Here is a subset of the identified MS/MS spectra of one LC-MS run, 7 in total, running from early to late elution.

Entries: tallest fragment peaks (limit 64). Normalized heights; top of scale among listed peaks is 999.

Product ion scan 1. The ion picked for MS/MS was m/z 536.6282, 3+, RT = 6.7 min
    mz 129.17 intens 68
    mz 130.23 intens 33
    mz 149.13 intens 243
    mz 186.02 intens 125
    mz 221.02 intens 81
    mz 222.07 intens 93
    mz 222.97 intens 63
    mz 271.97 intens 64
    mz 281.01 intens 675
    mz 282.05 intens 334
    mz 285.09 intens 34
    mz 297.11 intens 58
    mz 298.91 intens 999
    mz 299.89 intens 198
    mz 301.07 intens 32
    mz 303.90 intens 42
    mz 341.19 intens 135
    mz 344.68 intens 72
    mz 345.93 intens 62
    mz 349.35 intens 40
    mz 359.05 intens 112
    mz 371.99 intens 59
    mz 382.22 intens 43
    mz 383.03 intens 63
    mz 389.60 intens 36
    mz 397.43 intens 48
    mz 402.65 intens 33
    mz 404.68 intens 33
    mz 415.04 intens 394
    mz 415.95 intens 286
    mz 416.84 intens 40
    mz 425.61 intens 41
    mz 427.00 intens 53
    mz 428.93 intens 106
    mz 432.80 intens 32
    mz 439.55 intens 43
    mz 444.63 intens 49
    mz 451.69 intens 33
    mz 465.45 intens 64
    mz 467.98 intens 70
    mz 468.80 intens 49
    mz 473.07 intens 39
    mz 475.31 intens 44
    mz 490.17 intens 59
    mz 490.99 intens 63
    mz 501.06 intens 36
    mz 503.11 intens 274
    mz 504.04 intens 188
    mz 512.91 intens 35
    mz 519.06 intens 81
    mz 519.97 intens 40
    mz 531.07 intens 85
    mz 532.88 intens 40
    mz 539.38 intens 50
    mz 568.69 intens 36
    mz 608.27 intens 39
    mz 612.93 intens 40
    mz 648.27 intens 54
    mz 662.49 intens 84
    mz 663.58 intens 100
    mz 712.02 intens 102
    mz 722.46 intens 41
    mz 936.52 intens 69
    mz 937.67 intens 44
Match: GQVVC(cam)KPGSVKPHSK
Match confidence: 0.95
Interpreted peaks:
186.02	b2
285.09	b3
298.91	y5 2+
532.88	y10 2+
612.93	y11 2+
662.49	y12 2+
712.02	y13 2+
936.52	y9
937.67	y9 M+1

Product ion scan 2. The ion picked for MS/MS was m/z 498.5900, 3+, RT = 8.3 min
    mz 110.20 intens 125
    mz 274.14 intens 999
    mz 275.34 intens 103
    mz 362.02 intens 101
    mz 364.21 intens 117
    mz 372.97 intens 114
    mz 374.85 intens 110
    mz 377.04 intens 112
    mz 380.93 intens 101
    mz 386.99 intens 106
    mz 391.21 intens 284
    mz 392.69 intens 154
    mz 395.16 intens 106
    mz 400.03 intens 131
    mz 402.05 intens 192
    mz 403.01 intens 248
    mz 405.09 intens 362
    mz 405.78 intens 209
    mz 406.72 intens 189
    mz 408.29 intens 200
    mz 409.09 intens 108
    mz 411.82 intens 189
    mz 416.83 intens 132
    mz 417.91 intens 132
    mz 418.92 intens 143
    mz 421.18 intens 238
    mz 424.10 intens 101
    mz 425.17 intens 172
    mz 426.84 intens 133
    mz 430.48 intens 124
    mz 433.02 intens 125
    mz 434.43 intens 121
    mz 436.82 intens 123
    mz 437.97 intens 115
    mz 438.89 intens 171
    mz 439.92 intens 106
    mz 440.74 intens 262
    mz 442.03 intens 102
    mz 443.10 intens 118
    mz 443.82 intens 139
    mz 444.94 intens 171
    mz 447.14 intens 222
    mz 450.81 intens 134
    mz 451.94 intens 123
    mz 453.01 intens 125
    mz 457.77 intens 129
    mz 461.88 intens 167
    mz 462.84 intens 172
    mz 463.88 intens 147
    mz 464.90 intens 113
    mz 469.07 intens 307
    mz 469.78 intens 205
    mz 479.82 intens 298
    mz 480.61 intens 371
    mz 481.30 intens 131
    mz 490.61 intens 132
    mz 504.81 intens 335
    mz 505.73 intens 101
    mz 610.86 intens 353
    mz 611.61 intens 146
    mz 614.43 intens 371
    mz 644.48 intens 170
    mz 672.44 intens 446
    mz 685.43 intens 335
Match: RAASGASAHAGAPDVR
Match confidence: 0.99
Organism: Methylorubrum extorquens
Interpreted peaks:
110.20	imm H
274.14	y2
405.09	b9 2+
411.82	y8 2+
469.07	b11 2+
504.81	b12 2+
610.86	b14 2+
614.43	y6
672.44	b8
685.43	y7

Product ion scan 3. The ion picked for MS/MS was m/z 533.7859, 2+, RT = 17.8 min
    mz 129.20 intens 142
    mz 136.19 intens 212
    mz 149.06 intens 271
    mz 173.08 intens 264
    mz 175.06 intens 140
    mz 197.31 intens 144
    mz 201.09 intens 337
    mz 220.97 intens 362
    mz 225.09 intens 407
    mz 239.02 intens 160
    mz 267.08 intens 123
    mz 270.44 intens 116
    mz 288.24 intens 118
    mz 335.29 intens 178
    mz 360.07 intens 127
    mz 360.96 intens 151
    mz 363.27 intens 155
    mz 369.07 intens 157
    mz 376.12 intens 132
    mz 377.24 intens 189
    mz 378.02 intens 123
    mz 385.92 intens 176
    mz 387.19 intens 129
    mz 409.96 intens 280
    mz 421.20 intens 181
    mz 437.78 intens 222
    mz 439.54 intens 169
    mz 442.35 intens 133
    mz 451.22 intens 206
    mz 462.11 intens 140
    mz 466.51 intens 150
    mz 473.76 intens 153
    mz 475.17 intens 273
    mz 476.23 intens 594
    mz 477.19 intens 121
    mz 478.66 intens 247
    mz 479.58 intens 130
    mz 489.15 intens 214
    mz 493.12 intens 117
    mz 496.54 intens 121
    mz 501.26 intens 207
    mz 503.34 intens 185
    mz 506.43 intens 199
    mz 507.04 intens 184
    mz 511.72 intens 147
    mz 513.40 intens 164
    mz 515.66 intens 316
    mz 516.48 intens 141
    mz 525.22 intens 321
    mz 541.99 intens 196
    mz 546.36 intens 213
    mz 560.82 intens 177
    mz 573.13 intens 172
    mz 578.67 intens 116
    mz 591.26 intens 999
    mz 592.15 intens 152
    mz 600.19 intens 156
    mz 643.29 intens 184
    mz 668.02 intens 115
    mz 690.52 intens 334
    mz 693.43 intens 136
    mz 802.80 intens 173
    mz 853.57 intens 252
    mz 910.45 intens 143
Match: GRYVDVTTR
Match confidence: 0.98
Organism: Methylorubrum extorquens
Interpreted peaks:
136.19	imm Y
175.06	y1
360.07	b3-NH3 or y3-NH3
377.24	y3 or b3
476.23	y4
477.19	y4 M+1
525.22	precursor-H2O 2+
591.26	y5
592.15	y5 M+1
690.52	y6
853.57	y7

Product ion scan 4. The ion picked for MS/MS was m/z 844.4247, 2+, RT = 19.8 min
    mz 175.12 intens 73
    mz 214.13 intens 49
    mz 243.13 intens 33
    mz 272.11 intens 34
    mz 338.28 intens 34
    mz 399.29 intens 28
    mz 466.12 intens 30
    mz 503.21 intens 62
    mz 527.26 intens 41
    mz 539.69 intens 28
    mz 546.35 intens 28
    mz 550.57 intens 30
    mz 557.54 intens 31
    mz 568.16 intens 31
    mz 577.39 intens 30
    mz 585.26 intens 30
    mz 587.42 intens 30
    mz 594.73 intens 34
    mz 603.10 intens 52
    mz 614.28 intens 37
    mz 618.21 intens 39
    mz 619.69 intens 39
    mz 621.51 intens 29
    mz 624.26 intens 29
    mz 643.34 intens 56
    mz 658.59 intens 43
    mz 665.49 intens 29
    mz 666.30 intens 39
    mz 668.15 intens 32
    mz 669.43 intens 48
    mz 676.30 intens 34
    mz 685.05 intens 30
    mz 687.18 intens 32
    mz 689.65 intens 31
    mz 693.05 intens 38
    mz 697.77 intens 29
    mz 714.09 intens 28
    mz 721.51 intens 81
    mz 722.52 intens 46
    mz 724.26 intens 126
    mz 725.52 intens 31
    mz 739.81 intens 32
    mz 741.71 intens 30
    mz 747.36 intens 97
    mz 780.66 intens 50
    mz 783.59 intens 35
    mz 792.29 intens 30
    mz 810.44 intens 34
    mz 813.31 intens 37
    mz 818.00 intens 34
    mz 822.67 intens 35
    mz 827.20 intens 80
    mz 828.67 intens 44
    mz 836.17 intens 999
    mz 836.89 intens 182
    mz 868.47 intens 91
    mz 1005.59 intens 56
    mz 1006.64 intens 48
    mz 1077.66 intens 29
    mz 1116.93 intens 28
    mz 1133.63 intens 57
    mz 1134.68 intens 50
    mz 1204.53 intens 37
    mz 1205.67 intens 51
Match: QLLEAGAHFGHQSHR
Match confidence: 0.99
Organism: Methylorubrum extorquens
Interpreted peaks:
175.12	y1
214.13	a2
338.28	b3-NH3
399.29	y3
665.49	b7-H2O
721.51	y6
722.52	y6 M+1
724.26	y13 2+
868.47	y7
1005.59	y8
1204.53	y11

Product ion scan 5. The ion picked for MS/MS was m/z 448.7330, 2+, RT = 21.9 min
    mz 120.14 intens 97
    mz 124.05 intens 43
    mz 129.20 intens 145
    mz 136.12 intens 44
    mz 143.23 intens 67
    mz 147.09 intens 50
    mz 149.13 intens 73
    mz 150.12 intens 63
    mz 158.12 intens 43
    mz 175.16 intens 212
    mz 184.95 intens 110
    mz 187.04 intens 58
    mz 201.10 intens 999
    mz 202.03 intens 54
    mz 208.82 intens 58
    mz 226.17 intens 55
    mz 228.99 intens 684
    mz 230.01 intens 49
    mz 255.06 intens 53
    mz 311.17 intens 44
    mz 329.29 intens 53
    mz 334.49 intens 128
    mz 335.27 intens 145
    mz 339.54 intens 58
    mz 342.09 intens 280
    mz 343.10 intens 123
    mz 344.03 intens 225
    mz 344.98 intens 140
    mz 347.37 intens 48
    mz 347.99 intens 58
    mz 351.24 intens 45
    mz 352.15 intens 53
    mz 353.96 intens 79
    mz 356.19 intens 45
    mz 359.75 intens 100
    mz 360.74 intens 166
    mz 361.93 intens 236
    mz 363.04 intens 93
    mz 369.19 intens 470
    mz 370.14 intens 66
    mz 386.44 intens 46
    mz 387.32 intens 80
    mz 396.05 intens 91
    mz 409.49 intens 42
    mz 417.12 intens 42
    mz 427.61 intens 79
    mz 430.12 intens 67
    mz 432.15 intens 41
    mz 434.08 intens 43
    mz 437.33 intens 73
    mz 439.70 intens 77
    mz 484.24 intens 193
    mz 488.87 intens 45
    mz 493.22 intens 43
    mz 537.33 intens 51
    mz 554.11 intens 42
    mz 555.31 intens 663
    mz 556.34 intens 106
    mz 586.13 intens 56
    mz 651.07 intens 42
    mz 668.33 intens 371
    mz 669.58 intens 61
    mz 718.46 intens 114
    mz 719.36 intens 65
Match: DLLADGHR
Match confidence: 0.99
Organism: Methylorubrum extorquens
Interpreted peaks:
158.12	y1-NH3
175.16	y1
201.10	a2
228.99	b2
342.09	b3
351.24	y3-H2O
352.15	y3-NH3
369.19	y3
370.14	y3 M+1
484.24	y4
537.33	y5-H2O
555.31	y5
556.34	y5 M+1
668.33	y6

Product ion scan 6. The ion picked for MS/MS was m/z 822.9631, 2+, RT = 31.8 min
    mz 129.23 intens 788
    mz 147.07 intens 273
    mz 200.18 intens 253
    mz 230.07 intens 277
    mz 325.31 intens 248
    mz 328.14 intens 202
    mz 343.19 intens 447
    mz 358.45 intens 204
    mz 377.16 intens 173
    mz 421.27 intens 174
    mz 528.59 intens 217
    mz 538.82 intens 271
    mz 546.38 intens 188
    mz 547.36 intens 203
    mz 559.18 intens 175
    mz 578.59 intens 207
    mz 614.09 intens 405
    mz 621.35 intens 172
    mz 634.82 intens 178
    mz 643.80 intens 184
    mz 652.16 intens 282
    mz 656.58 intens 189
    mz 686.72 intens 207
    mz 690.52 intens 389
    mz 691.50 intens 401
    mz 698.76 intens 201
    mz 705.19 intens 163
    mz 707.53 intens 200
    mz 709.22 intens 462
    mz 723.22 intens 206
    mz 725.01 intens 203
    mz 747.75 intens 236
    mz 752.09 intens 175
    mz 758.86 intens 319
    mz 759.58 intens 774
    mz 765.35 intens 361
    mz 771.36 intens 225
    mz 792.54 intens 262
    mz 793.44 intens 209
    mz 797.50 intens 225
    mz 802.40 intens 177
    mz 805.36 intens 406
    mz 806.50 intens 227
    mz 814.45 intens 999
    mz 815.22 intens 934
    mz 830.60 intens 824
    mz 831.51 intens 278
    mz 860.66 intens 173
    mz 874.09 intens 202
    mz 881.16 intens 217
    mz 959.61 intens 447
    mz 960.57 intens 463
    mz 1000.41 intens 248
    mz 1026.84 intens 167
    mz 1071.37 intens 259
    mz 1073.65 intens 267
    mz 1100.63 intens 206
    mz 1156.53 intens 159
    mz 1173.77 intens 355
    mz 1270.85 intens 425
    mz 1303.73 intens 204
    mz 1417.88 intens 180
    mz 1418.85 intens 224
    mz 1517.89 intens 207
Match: KVDETLEGGAVGLTKK
Match confidence: 0.99
Organism: Methylorubrum extorquens
Interpreted peaks:
129.23	y1-H2O
147.07	y1
200.18	a2
325.31	b3-H2O
343.19	b3
546.38	y5
652.16	y13 2+
709.22	y14 2+
758.86	y15 2+
797.50	b7-H2O
814.45	precursor-H2O 2+
830.60	y9
831.51	y9 M+1
959.61	y10
1000.41	b10
1156.53	b12
1173.77	y12
1417.88	y14

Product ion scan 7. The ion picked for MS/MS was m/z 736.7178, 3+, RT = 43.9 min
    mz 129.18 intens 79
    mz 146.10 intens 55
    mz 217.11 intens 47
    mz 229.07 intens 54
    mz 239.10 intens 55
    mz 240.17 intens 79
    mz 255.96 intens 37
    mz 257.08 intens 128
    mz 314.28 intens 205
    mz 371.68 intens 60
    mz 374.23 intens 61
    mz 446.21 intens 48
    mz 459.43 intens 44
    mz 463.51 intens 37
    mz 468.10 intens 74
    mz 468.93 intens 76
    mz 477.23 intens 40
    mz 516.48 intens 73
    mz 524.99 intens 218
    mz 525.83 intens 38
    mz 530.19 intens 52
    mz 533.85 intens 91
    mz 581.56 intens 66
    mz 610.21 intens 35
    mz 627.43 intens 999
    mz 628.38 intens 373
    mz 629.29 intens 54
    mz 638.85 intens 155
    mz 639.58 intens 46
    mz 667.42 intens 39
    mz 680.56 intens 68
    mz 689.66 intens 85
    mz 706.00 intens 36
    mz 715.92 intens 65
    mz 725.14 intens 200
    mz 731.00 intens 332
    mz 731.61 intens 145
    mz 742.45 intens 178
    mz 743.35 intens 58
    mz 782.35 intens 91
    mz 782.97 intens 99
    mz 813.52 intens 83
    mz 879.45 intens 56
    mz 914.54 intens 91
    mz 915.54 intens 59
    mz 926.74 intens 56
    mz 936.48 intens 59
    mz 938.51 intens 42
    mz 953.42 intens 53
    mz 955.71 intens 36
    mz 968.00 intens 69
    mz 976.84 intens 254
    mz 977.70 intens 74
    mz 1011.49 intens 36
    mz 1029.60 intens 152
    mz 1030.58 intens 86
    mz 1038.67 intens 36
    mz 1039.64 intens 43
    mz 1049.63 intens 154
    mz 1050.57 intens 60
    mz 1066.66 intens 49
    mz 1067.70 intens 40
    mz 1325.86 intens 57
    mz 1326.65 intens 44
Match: QQPVRGEGTLIDTADPGVQAR
Match confidence: 0.99
Interpreted peaks:
239.10	b2-H2O
240.17	b2-NH3
257.08	b2
314.28	y6 2+
374.23	y3
524.99	b10-H2O 2+
533.85	b10 2+
627.43	y6
638.85	b12-H2O 2+
689.66	b13-H2O 2+
725.14	b14-H2O 2+
731.00	precursor-H2O 3+
742.45	y7
743.35	y7 M+1
782.35	b15-H2O 2+
813.52	y8
914.54	y9
915.54	y9 M+1
936.48	b9-NH3
953.42	b9
976.84	y19 2+
1029.60	y10
1030.58	y10 M+1
1049.63	b10-NH3
1050.57	b10-NH3 M+1
1066.66	b10
1067.70	b10 M+1

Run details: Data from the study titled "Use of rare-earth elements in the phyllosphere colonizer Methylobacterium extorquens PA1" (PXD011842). The sample under study is from Methylorubrum extorquens PA1. The proteins had been digested by trypsin. Instrument used: Orbitrap Fusion. Fragmentation used: HCD. Fragment masses are of low resolution, good to about 0.5 m/z.